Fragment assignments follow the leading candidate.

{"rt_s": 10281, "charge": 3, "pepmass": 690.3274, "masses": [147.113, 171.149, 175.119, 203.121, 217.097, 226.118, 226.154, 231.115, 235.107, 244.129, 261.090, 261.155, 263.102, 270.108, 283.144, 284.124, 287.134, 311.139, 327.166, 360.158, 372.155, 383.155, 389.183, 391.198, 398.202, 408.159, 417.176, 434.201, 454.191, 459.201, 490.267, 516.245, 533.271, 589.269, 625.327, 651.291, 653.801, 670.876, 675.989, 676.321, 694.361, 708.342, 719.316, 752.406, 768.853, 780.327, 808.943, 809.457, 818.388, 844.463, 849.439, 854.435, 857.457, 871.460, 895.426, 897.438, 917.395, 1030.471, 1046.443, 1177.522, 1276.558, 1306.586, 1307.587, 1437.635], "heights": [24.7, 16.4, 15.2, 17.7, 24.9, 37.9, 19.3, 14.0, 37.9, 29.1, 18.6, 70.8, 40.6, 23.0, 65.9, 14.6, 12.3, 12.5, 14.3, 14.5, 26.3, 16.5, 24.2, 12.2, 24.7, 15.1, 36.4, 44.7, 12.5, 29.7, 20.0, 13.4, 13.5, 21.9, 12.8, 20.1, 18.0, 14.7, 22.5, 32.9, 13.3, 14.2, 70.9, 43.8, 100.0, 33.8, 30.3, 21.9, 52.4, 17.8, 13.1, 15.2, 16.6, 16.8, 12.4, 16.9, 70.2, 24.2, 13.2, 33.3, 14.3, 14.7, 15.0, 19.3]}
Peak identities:
ion	m/z
y1	147.113
VM-28 internal	203.121
VM internal	231.115
y2-17	244.129
ME internal	261.090
y2	261.155
VME internal	360.158
MEF internal	408.159
b3-17	417.176
b3	434.201
y7^2+	459.201
b4-17	516.245
b4	533.271
y9^2+	589.269
y5	651.291
y10^2+	653.801
y11^2+	719.316
y12^2+	768.853
y6	780.327
y13^2+	818.388
y7	917.395
y8	1030.471
y10	1306.586
y10 iso1	1307.587
y11	1437.635
Potential peptides:
- [Carbamyl]-FDKVVMEFLHEC[Carbamidomethyl]MVNK [0.95]
PTMs: carbamylation on the N-terminus and carbamidomethylation on C12 | Formula: C91H141N23O26S3 | Mass error: +1.1 ppm | Organism: Homo sapiens | Measured neutral mass: 2067.960 Da

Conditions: The sample is from Homo sapiens. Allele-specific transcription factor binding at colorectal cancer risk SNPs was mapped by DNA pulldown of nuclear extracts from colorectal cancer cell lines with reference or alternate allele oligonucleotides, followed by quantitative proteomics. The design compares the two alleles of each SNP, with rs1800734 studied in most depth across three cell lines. Sample details: strain: LoVo. Digestion of the proteins employed trypsin. Fragmentation type: HCD.